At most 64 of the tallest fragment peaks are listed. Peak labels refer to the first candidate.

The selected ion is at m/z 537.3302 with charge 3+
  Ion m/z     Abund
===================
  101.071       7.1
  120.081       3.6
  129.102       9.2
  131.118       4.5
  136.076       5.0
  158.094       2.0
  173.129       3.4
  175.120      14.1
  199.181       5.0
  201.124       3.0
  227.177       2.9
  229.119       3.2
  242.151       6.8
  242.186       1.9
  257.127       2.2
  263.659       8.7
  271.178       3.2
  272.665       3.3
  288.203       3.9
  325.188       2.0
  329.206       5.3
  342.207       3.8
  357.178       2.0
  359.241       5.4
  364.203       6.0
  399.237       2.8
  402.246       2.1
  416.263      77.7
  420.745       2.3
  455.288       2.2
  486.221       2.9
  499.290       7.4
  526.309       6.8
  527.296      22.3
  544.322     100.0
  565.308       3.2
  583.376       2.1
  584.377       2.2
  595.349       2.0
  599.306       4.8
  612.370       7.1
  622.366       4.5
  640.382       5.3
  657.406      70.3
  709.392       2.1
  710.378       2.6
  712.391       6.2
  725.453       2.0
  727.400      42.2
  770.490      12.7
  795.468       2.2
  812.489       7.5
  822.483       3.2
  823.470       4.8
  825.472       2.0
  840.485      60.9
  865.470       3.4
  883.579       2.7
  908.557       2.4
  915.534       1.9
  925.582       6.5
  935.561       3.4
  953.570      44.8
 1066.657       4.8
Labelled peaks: y1 +R 175.120; y2 +L 288.203; y3 +A 359.241; y4 +G 416.263; y5 +Q 544.322; y5++ 272.665; y6 +L 657.406; y6++ 329.206; y7 +L 770.490; y8 +L 883.579; b2 +KI 242.186; b4 +EQ 499.290; b5 +I 612.370; b6 +D 727.400; b6++ 364.203; b7 +L 840.485; b7++ 420.745; b8 +L 953.570; b9 +L 1066.657; y1-NH3 158.094; y2-NH3 271.178; y4-NH3 399.237; y5-NH3 527.296; y6-NH3 640.382; b5-NH3 595.349; b6-H2O 709.392; b6-NH3 710.378; b8-H2O 935.561; a5 584.377; a7 812.489; internal LL-CO 199.181; internal ID-CO 201.124; internal LL 227.177; internal ID 229.119; internal QI 242.151; internal QGA 257.127; internal QID 357.178; internal IDLL 455.288; internal EQID 486.221; Imm-Q 101.071
Top hit: KIEQIDLLLQGALR
Estimated confidence: 99%
Formula: C72H128N20O21
Calculated mass: 1608.9563 Da
Precursor error: +7.7 ppm
Measured neutral mass: 1608.969 Da
Stretches of unproven order: K1-I2, E3-Q4

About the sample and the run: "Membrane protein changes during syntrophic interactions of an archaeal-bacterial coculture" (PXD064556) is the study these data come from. Organisms in this study: Nitratidesulfovibrio vulgaris str. Hildenborough and Methanococcus maripaludis S2. The sample: material: whole cells; medium: CCMA medium, anaerobic, 37 °C; time: stationary phase. Proteolytic enzyme: trypsin. Setup: Orbitrap Exploris 480, HCD.